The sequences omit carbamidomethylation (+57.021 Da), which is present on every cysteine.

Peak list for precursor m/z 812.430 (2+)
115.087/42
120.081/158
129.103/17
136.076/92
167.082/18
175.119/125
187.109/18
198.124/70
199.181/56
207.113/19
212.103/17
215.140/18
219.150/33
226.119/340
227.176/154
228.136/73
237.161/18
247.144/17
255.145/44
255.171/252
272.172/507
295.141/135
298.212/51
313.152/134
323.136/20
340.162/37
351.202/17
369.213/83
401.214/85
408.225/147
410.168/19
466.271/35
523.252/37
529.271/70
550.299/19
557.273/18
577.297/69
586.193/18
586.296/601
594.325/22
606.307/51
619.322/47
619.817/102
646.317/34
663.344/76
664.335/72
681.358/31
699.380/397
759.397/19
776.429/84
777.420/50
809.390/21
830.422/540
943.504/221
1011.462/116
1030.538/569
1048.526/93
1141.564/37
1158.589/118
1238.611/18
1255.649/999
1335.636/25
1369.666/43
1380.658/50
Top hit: (fo)-LINPQSLMLGQEPR
Reliability: 0.65
Also possible: none in contention
Ions assigned: 175.12: y1 | 272.17: y2 | 401.21: y3 | 529.27: y4 | 586.30: y5 | 699.38: y6 | 830.42: y7 | 943.50: y8 | 1030.54: y9 | 1158.59: y10 | 1255.65: y11 | 255.17: b2 | 369.21: b3 | 466.27: b4 | 594.33: b5 | 681.36: b6 | 255.15: y2-NH3 | 1141.56: y10-NH3 | 1238.61: y11-NH3 | 619.32: y11-H2O 2+ | 619.82: y11-NH3 2+ | 237.16: b2-H2O | 351.20: b3-H2O | 577.30: b5-NH3 | 663.34: b6-H2O | 664.34: b6-NH3 | 776.43: b7-H2O | 777.42: b7-NH3 | 227.18: a2 | 198.12: int PQ-CO | 212.10: int NP | 226.12: int PQ | 228.14: int IN | 295.14: int PQS-H2O | 313.15: int PQS | 340.16: int NPQ | 557.27: int PQSLM

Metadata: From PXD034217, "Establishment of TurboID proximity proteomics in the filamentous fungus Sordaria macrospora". Biological source: Sordaria macrospora. Sample details: material: mycelium; medium: Sordaria Westergaard's medium with 50 nM biotin and 40 mg/L arginine; time: 4 days growth; treatment: biotin boost 10 µM, 30 min; extract: biotin affinity purification (Strep-Tactin). Proteolysis was carried out with trypsin. The instrument in this experiment was Q Exactive HF. The software merged each recognised isotope cluster into one peak at charge 1.